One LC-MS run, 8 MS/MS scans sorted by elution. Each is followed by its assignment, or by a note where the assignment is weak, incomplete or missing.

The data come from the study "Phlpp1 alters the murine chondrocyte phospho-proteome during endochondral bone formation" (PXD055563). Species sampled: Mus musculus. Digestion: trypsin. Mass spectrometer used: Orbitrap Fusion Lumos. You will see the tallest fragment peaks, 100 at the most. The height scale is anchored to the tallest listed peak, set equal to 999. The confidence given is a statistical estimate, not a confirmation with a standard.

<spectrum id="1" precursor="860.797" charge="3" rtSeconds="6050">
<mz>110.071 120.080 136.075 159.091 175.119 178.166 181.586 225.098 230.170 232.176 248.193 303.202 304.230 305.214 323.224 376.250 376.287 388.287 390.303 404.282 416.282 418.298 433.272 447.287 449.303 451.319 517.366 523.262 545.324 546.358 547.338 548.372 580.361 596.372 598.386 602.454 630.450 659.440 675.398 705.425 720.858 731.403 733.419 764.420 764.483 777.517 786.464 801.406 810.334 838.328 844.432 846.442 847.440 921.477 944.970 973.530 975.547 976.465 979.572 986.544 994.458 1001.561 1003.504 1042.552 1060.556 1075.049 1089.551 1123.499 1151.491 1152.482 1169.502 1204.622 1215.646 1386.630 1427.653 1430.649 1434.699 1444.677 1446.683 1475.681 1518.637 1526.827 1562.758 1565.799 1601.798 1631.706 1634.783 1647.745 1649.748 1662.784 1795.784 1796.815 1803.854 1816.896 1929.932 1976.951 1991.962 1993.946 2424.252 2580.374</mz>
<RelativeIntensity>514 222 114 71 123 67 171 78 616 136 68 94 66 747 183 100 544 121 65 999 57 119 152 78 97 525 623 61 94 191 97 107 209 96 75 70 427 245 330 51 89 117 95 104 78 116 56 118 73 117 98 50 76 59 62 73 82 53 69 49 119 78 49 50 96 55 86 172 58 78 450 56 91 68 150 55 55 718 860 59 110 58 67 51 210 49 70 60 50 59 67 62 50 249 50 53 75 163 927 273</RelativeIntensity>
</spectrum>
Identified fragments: 451.32 -> y1 +K(tmtpro), 580.36 -> y2 +E, 764.48 -> y4 +AI, 986.54 -> y6 +AE(na), 1215.65 -> y9 +GAT, 1601.80 -> y13, 801.41 -> y13++, 1803.85 -> y15 +SD, 404.28 -> b1 +(tmtpro)-V, 517.37 -> b2 +L, 630.45 -> b3 +L, 777.52 -> b4 +F, 979.57 -> b6 +SD, 1816.90 -> b15, 376.29 -> a1, 602.45 -> a3, 2580.37 -> p, 120.08 -> immonium F, 305.21 -> whole tag
Leading candidate: (tmtpro)-VLLFSDGNSQGATAEAIEK(tmtpro), carrying a sodium ion in place of a proton (+21.982 Da) at an undetermined site (confidence 0.90)
From protein: Collagen alpha-1(VI) chain (Col6a1, Q04857); Protein positions: 936-954

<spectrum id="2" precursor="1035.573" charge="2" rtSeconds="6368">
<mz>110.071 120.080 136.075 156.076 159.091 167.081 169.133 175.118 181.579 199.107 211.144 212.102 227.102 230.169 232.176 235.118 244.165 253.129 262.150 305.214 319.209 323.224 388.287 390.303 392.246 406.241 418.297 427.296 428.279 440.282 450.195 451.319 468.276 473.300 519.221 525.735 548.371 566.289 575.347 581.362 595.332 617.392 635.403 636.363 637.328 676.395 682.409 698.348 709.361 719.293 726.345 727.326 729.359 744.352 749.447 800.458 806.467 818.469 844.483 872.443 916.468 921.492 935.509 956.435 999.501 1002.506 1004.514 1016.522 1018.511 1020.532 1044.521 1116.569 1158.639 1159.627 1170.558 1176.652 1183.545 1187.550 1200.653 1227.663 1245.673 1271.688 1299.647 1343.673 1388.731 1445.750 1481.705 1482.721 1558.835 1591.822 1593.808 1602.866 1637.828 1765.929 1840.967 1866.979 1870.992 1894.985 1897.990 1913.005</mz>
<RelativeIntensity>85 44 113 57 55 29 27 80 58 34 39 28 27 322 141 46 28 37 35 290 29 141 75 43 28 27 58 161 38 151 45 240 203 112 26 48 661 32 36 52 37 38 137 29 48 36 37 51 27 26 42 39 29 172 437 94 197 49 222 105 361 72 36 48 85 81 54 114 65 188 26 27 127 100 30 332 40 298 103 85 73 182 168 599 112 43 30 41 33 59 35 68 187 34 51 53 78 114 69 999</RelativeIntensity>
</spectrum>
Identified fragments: 451.32 -> y1 +K(tmtpro), 935.51 -> y5, 1176.65 -> y7 +QL, 1388.73 -> y9 +PD, 1602.87 -> y11 +IT, 468.28 -> b1 +(tmtpro)-Y, 581.36 -> b2 +I, 682.41 -> b3 +T, 1343.67 -> b9, 1158.64 -> y7-H2O, 1159.63 -> y7-NH3, 440.28 -> a1, 450.20 -> internal-QLAD(na), 136.08 -> immonium Y, 305.21 -> whole tag
Leading candidate: (tmtpro)-YITPDQLADLYK(tmtpro) and a sodium ion in place of a proton (+21.982 Da), position not fixed by the fragments (confidence 0.90)
From protein: Alpha-enolase (Eno1, P17182); Protein positions: 270-281

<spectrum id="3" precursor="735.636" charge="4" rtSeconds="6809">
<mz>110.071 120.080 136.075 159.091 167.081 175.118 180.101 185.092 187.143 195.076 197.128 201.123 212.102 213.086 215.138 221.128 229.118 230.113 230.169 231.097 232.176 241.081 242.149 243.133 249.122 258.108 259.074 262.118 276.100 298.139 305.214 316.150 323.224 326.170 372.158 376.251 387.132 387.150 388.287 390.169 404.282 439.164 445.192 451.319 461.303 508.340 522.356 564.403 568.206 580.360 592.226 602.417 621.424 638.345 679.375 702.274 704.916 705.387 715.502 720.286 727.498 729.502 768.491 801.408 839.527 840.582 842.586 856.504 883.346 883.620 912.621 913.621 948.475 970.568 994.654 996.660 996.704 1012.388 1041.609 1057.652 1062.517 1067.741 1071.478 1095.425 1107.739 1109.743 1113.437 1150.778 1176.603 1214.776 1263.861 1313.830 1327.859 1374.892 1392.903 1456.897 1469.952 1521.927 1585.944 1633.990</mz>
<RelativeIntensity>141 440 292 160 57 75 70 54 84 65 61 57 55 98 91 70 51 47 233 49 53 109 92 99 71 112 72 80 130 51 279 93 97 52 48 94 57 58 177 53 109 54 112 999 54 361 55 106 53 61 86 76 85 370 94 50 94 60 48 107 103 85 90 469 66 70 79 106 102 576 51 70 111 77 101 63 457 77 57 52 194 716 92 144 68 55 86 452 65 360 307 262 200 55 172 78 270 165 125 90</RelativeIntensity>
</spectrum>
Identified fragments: 451.32 -> y1 +K(tmtpro), 508.34 -> y2 +G, 621.42 -> y3 +L, 768.49 -> y4 +F, 839.53 -> y5 +A, 970.57 -> y6 +M, 1041.61 -> y7 +A, 376.25 -> b1 +(tmtpro)-A, 638.35 -> b3 +FD, 801.41 -> b4 +Y, 948.48 -> b5 +F, 1062.52 -> b6 +N, 110.07 -> immonium H, 120.08 -> immonium F, 136.08 -> immonium Y, 305.21 -> whole tag
Leading candidate: (tmtpro)-AFDYFNLAANAGNSHAMAFLGK(tmtpro) via the M+1 peak (confidence 0.98)
Monoisotopic mass: 2937.5093 Da; From protein: Protein sel-1 homolog 1 (Sel1l, Q9Z2G6); Protein positions: 393-414; Order not shown by the fragments: F2-D3, L7-H15

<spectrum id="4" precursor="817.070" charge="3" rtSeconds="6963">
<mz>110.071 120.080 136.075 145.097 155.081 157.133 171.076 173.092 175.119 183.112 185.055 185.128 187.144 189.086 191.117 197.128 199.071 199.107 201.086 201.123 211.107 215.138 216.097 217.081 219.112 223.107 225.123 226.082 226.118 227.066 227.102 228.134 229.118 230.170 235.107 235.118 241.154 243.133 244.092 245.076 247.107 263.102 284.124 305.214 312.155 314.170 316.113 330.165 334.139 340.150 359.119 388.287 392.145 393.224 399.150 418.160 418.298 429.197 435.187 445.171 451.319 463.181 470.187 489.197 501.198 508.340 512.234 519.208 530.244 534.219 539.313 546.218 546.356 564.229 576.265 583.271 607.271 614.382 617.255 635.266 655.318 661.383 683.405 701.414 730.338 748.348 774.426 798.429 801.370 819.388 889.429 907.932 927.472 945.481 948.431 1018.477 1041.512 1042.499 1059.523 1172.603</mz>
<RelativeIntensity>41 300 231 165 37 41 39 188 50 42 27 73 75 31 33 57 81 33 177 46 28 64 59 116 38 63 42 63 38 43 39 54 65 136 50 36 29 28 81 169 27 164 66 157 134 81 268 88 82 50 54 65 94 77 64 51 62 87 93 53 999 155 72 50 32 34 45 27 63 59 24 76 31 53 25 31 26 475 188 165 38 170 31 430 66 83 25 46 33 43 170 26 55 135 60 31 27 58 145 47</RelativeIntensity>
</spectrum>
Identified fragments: 451.32 -> y1 +K(tmtpro), 614.38 -> y2 +Y, 701.41 -> y3 +S, 945.48 -> y5 +ED, 1059.52 -> y6 +N, 1172.60 -> y7 +L, 173.09 -> b2 +TA, 435.19 -> b4 +FD, 564.23 -> b5 +E, 635.27 -> b6 +A, 748.35 -> b7 +I, 819.39 -> b8 +A, 948.43 -> b9 +E, 683.41 -> y3-H2O, 798.43 -> y4-H2O, 927.47 -> y5-H2O, 1041.51 -> y6-H2O, 1042.50 -> y6-NH3, 155.08 -> b2-H2O, 546.22 -> b5-H2O, 617.26 -> b6-H2O, 730.34 -> b7-H2O, 801.37 -> b8-H2O, 145.10 -> a2, 607.27 -> a6, 157.13 -> internal-AI-CO, 185.13 -> internal-AI, 187.14 -> internal-TL-CO, 189.09 -> internal-DT-CO, 191.12 -> internal-AF-CO, 197.13 -> internal-TL-H2O, 199.07 -> internal-DT-H2O, 201.09 -> internal-EA, 201.12 -> internal-LD-CO, 215.14 -> internal-TL, 216.10 -> internal-NE-CO, 217.08 -> internal-DT, 219.11 -> internal-AF, 225.12 -> internal-EL-H2O, 226.08 -> internal-NE-H2O, 227.07 -> internal-DE-H2O, 228.13 -> internal-LN, 229.12 -> internal-LD, 235.11 -> internal-FD-CO, 243.13 -> internal-EL, 244.09 -> internal-NE, 245.08 -> internal-DE, 263.10 -> internal-FD, 312.16 -> internal-LDT-H2O, 314.17 -> internal-EAI, 316.11 -> internal-DEA, 330.17 -> internal-LDT, 334.14 -> internal-AFD, 359.12 -> internal-NED, 392.15 -> internal-FDE, 429.20 -> internal-DEAI, 463.18 -> internal-AFDE, 120.08 -> immonium F, 136.08 -> immonium Y, 305.21 -> whole tag
Leading candidate: TAFDEAIAELDTLNEDSYK(tmtpro) (confidence 0.99)
Monoisotopic mass: 2448.1869 Da; From protein: 14-3-3 protein theta (Ywhaq, P68254); Protein positions: 194-212; Order not shown by the fragments: T1-A2, F3-D4, L10-T12, E15-D16

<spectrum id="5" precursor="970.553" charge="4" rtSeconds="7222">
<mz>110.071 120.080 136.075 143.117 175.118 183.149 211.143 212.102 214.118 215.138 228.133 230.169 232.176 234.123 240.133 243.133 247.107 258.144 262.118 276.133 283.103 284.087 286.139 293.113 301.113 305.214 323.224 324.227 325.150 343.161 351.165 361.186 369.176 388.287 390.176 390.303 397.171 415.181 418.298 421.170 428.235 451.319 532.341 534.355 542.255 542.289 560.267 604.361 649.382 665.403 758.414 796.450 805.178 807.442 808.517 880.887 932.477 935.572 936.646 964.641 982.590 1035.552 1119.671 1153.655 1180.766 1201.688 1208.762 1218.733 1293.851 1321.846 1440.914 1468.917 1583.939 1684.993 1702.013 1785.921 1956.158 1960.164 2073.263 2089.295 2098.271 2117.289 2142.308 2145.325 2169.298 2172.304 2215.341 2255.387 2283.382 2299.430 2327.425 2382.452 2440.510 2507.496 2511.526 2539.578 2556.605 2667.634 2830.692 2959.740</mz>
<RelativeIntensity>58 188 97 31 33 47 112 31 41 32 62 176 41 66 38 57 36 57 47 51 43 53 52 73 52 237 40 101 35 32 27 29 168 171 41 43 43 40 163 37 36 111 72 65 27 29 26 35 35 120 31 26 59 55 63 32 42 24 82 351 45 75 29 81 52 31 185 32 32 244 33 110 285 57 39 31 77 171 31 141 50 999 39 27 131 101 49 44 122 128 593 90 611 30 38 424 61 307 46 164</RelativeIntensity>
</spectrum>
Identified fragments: 560.27 -> y5, 418.30 -> b1 +(tmtpro)-L, 532.34 -> b2 +N, 964.64 -> b3 +K(tmtpro), 1208.76 -> b5 +PF, 1321.85 -> b6 +L, 1468.92 -> b7 +F, 1583.94 -> b8 +D, 1684.99 -> b9 +T, 2117.29 -> b10 +K(tmtpro), 2327.43 -> b12 +PL, 2440.51 -> b13 +I, 2539.58 -> b14 +V, 2667.63 -> b15 +Q, 2830.69 -> b16 +Y, 2959.74 -> b17 +E, 243.13 -> y2-H2O, 415.18 -> y4-NH3, 542.26 -> y5-H2O, 390.30 -> a1, 936.65 -> a3, 1180.77 -> a5, 1293.85 -> a6, 1440.91 -> a7, 2089.30 -> a10, 2299.43 -> a12, 183.15 -> internal-PL-CO, 211.14 -> internal-PL, 214.12 -> internal-VN, 228.13 -> internal-VQ, 234.12 -> internal-NF-CO, 262.12 -> internal-NF, 276.13 -> internal-FQ, 293.11 -> internal-YE, 324.23 -> internal-PLI, 325.15 -> internal-EVN-H2O, 343.16 -> internal-EVN, 361.19 -> internal-VNF, 390.18 -> internal-NFQ, 421.17 -> internal-QYE, 534.36 -> internal-TK(tmtpro), 649.38 -> internal-DTK(tmtpro), 796.45 -> internal-FDTK(tmtpro), 120.08 -> immonium F, 136.08 -> immonium Y, 305.21 -> whole tag
Leading candidate: (tmtpro)-LNK(tmtpro)PFLFDTK(tmtpro)PLIVQYEVNFQNGIE (confidence 0.99)
Monoisotopic mass: 3878.1804 Da; From protein: Calnexin (Canx, P35564); Protein positions: 136-160; Order not shown by the fragments: P4-F5, P11-L12, V18-F20, Q21-E25

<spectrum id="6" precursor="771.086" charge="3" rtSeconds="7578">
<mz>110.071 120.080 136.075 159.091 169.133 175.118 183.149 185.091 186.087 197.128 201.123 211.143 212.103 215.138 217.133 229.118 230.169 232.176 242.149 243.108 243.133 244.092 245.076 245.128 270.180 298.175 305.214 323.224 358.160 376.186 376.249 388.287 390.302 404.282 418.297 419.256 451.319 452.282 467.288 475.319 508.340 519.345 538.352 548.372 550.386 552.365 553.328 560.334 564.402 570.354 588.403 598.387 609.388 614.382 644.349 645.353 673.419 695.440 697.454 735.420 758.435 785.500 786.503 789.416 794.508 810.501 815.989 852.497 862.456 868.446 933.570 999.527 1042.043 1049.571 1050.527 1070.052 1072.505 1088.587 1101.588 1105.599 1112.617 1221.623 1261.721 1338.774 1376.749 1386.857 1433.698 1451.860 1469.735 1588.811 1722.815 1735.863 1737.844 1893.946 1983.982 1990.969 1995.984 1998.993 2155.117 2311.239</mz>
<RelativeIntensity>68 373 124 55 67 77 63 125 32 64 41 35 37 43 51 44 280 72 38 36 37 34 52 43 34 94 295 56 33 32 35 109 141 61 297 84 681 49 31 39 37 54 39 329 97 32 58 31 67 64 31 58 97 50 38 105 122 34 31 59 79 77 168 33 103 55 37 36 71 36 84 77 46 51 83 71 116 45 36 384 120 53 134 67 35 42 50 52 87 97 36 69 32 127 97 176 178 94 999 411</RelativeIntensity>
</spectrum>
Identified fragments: none
Leading candidate: no reliable match

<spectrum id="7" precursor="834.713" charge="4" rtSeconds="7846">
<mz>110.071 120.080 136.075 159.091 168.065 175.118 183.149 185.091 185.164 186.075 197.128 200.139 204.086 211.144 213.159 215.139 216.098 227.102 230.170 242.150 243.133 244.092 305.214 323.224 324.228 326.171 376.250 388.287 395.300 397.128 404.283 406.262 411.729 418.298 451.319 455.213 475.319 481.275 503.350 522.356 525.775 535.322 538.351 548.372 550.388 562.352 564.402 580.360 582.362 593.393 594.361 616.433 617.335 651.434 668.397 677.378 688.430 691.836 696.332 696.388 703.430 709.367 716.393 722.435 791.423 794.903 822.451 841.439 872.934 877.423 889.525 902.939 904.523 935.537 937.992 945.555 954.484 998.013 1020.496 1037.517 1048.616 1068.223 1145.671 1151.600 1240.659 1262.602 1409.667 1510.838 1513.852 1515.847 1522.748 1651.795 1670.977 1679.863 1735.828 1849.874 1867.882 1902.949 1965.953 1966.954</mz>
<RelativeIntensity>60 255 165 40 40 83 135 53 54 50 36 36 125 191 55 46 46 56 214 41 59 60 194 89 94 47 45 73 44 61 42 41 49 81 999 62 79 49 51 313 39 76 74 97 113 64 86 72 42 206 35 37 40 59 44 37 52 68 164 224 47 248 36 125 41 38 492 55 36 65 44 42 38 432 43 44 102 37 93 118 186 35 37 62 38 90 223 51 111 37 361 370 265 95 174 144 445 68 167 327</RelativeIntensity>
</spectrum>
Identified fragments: 451.32 -> y1 +K(tmtpro), 522.36 -> y2 +A, 593.39 -> y3 +A, 722.44 -> y4 +E, 376.25 -> b1 +(tmtpro)-A, 475.32 -> b2 +V, 1262.60 -> b9, 1409.67 -> b10 +F, 1522.75 -> b11 +L, 1651.80 -> b12 +E, 1965.95 -> b15 +TNV, 696.33 -> b10-H2O++, 594.36 -> a3, 324.23 -> internal-PLL, 110.07 -> immonium H, 120.08 -> immonium F, 305.21 -> whole tag, 1966.95 -> b15 isotope
Leading candidate: (tmtpro)-AVM(ox)DHVSDSFLETNVPLLVLIEAAK(tmtpro) (confidence 0.80) or (tmtpro)-AVMDH(ox)VSDSFLETNVPLLVLIEAAK(tmtpro) (confidence 0.05)
These differ only in where the modification sits.
From protein: Catenin alpha-1 (Ctnna1, P26231); Protein positions: 385-409

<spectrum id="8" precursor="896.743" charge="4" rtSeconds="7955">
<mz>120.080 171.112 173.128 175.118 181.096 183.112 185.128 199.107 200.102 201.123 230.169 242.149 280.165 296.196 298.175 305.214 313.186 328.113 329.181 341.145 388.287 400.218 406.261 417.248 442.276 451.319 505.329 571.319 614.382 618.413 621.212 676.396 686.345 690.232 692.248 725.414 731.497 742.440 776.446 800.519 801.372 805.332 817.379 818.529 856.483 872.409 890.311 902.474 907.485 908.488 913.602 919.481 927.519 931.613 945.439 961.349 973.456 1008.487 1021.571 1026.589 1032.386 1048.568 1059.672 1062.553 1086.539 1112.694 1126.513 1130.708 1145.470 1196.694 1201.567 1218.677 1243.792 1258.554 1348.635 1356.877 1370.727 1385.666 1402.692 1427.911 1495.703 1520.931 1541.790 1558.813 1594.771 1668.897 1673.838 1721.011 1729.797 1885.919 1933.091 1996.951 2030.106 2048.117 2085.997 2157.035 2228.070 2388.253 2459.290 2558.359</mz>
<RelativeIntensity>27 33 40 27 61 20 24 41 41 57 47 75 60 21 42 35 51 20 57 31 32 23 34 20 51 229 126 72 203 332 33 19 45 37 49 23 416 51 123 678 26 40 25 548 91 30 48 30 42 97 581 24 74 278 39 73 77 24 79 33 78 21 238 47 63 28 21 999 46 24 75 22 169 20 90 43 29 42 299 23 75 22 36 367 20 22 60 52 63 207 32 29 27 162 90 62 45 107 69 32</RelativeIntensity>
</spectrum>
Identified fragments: 451.32 -> y1 +K(tmtpro), 614.38 -> y2 +Y, 742.44 -> y3 +Q, 856.48 -> y4 +N, 927.52 -> y5 +A, 1026.59 -> y6 +V, 1196.69 -> y8 +AV, 2086.00 -> y16, 2157.04 -> y17 +A, 2228.07 -> y18 +A, 406.26 -> b1 +(tmtpro)-T, 505.33 -> b2 +V, 618.41 -> b3 +L, 731.50 -> b4 +L, 818.53 -> b5 +S, 931.61 -> b6 +L, 1059.67 -> b7 +Q, 1130.71 -> b8 +A, 1243.79 -> b9 +L, 1356.88 -> b10 +L, 1427.91 -> b11 +A, 1721.01 -> b14 +AAE(na), 1933.09 -> b16 +PD, 2048.12 -> b17 +D, 2388.25 -> b20 +PQD, 2459.29 -> b21 +A, 2558.36 -> b22 +V, 725.41 -> y3-NH3, 1996.95 -> y15-H2O, 800.52 -> b5-H2O, 913.60 -> b6-H2O, 1112.69 -> b8-H2O, 2030.11 -> b17-H2O, 171.11 -> internal-AV, 173.13 -> internal-LS-CO, 183.11 -> internal-LS-H2O, 185.13 -> internal-AL, 200.10 -> internal-QA, 201.12 -> internal-LS, 242.15 -> internal-LQ, 313.19 -> internal-LQA, 328.11 -> internal-PDD, 329.18 -> internal-SLQ, 341.15 -> internal-DPQ, 400.22 -> internal-SLQA, 305.21 -> whole tag
Leading candidate: (tmtpro)-TVLLSLQALLAAAEPDDPQDAVVANQYK(tmtpro) and a sodium ion in place of a proton (+21.982 Da), position not fixed by the fragments (confidence 0.90)
From protein: Ubiquitin-conjugating enzyme E2 K (Ube2k, P61087); Protein positions: 108-135